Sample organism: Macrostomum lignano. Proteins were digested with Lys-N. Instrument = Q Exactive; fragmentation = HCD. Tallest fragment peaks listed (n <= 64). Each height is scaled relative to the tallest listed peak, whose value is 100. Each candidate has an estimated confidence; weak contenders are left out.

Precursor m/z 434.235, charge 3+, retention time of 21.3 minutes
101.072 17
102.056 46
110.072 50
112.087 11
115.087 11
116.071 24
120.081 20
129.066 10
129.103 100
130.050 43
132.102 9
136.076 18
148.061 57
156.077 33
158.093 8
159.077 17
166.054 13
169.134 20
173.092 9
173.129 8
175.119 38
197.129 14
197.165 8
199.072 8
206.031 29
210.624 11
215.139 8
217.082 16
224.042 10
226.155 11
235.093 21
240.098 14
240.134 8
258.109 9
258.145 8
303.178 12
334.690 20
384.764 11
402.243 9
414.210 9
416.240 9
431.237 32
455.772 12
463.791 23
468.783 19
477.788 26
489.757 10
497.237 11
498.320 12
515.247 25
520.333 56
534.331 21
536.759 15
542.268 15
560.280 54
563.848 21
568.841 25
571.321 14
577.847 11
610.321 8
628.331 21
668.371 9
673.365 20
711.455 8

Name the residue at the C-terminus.
R, arginine.

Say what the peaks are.
560.280  y4
102.056  immonium E
175.119  y1
431.237  y3
515.247  b4
628.331  b5
673.365  y5
101.072  immonium Q
542.268  y4-H2O
303.178  y2
112.087  immonium R-NH3
497.237  b4-H2O
414.210  y3-NH3
258.145  b2
240.134  b2-H2O
158.093  y1-NH3
610.321  b5-H2O

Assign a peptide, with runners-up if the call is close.
KEQELLEQQR 99%

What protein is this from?
Uncharacterized protein (BOX15_Mlig007181g2, A0A267DVC1), residues 404 to 413; the same sequence is also encoded elsewhere (other genes: 2).

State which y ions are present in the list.
y1, y2, y3, y4 and y5.

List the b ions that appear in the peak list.
b2, b4 and b5.